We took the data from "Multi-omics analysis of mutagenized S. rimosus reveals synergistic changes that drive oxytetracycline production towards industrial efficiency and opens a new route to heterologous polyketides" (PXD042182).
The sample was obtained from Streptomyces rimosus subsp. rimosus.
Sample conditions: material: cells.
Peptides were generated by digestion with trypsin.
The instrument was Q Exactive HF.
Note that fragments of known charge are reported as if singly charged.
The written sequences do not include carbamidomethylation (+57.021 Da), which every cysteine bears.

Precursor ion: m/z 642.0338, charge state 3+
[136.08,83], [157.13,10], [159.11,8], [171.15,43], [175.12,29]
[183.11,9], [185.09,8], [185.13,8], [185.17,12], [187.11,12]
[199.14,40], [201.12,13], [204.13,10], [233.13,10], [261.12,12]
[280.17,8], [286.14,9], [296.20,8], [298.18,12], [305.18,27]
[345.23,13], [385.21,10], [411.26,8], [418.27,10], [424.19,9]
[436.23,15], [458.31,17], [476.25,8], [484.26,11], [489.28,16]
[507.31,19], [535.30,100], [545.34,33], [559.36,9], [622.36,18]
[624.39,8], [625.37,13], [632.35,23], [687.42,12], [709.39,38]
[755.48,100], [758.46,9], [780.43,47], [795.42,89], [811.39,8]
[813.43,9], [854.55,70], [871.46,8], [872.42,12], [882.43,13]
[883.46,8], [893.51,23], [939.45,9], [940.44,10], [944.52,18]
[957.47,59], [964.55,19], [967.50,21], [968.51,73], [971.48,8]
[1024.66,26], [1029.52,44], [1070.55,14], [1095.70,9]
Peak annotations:
175.12	y(1)
345.23	y(3)
458.31	y(4)
545.34	y(5)
755.48	y(7)
854.55	y(8)
1024.66	y(10)
1095.70	y(11)
199.14	b(2)
957.47	b(11)
1070.55	b(12)
625.37	y(6)-NH3
811.39	b(9)-H2O
882.43	b(10)-H2O
939.45	b(11)-H2O
940.44	b(11)-NH3
171.15	a(2)
280.17	int LPS-H2O
286.14	int VDA
298.18	int LPS
385.21	int VVDA
411.26	int LPSL
Matches: {"VVVDASNGSAGLVLPSLLGR": "99%"}
Mods: none; Formula: C84H146N24O27; Precursor mass error: +0.3 ppm; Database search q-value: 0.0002; Protein match: D-glycero-alpha-D-manno-heptose 1-phosphate guanylyltransferase (hddC2, A0ABY3ZGF4); Residues: 553-572; Order not fixed by the main ion series: V3-S9, L14-P15, L18-G19